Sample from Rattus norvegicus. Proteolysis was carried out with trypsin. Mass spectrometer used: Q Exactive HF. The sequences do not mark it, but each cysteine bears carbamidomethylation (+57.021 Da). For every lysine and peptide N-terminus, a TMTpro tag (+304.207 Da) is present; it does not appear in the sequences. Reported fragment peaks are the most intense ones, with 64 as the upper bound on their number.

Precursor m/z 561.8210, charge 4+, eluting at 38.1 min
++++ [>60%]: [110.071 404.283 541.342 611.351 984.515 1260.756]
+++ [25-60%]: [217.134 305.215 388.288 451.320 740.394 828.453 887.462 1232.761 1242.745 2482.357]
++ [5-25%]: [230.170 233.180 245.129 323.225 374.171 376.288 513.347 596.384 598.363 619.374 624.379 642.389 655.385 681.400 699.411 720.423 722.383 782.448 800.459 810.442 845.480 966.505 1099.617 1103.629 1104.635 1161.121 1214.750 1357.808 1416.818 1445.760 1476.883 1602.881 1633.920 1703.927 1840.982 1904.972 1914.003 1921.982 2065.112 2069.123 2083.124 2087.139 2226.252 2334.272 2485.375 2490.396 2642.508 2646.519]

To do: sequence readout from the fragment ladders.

Precursor (4+) at m/z 561.8210: neutral mass 2243.255 Da.

y ions: C-terminus first, starting mass water plus a proton (19.018):
y1 451.320: +432.302 = K(+304.21)
y2 611.351: +160.031 = C(+57.02)
y3 740.394: +129.043 = E
y4 887.462: +147.068 = F
y5 984.515: +97.053 = P
y6 1416.818: +432.303 = K(+304.21)
y(n) 1602.881: +186.063 = a gap that could be W, or A + D, or E + G
y(n) 1703.927: +101.046 = T
y(n) 1840.982: +137.055 = H
From the last y ion to the whole peptide (MH+): 403.28 = V with the terminal +304.21

The b series goes from the N-terminus, and its starting value is a proton (1.007):
b1 404.283: +403.276 = V with the terminal +304.21
b2 541.342: +137.059 = H
b3 642.389: +101.047 = T
b4 699.411: +57.022 = G
b5 828.453: +129.042 = E
b6 1260.756: +432.303 = K(+304.21)
b7 1357.808: +97.052 = P
b9 1633.920: +276.112 = a gap that could be E + F
Whole peptide (MH+, less water) minus the last b ion: 592.33 = a gap that could be C(+57.02) + K(+304.21)

This spectrum was matched to VHTGEKPFECK, which has a computed mass of 2243.255 Da.

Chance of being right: 0.99
Ion assignments: b6 1260.76, y5 984.52, b1 404.28, y2 611.35, immonium H 110.07, b2 541.34, y3 740.39, tag ion 305.22, b6-H2O 1242.75, y1 451.32, b5 828.45, y4 887.46, a6 1232.76, internal-PF-CO 217.13, a5 800.46, b3 642.39, b5-H2O 810.44, a2 513.35, y8 1602.88, y6 1416.82, b4 699.41, b4-H2O 681.40, y3-H2O 722.38, a1 376.29, internal-PF 245.13, internal-GEK 619.37, y9 1703.93, internal-TGEK 720.42, b9 1633.92, b7 1357.81, y5-H2O 966.51, internal-PFE 374.17, b3-H2O 624.38, y10 1840.98